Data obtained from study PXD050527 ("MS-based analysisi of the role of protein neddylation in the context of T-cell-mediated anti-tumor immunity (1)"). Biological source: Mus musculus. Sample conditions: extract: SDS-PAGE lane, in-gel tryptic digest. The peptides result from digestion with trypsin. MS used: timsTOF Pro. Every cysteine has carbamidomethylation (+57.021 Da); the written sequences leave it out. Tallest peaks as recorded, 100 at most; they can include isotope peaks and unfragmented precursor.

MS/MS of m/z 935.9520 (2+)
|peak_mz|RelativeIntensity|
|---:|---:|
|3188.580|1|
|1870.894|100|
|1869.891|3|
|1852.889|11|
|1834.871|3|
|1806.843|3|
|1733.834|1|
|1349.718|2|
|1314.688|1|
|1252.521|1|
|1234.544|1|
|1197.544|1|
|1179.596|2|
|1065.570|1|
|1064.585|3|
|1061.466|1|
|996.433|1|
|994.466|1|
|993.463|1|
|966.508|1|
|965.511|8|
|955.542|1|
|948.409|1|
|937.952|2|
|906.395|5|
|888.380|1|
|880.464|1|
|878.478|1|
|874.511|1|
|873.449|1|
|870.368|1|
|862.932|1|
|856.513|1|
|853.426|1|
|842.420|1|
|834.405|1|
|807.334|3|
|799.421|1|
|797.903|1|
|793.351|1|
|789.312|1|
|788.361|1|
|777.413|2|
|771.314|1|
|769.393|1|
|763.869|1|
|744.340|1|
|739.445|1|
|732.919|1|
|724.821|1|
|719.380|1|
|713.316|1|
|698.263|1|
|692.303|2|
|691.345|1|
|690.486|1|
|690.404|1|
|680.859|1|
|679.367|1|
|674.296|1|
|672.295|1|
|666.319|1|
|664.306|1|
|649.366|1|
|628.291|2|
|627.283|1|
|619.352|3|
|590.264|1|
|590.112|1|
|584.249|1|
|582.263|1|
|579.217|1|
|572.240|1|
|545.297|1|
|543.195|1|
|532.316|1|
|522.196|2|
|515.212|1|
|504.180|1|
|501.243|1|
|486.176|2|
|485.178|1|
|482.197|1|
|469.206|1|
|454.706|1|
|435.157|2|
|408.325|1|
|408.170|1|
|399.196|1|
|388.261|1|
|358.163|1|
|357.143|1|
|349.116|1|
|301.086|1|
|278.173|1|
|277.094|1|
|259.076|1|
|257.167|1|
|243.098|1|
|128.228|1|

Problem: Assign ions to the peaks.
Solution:
mz,ion
388.261,y3 +LQK
532.316,y5 +GS
619.352,y6 +S
777.413,y8 +SA
878.478,y9 +T
965.511,y10 +S
1064.585,y11 +V
1179.596,y12 +D
1349.718,y14 +GL
769.393,y16 2+ +TS
797.903,y17 2+ +G
277.094,b2 +M[Oxidation]E
435.157,b4 +GT
522.196,b5 +S
579.217,b6 +G
692.303,b7 +L
807.334,b8 +D
906.395,b9 +V
257.167,y2-H2O
853.426,y18-H2O 2+
259.076,b2-H2O
504.180,b5-H2O
674.296,b7-H2O
789.312,b8-H2O
888.380,b9-H2O
1234.544,b13-H2O
664.306,a7
1870.894,precursor
966.508,y10 isotope

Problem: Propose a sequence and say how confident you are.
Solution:
1) M[Oxidation]EGTSGLDVSTSASGSLQK, 99%

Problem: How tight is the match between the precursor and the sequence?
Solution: Against the calculated m/z of 935.9386, the error is +14.3 ppm.

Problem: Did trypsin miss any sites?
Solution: Missed cleavages: none.

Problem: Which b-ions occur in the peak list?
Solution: b2, b4, b5, b6, b7, b8 and b9.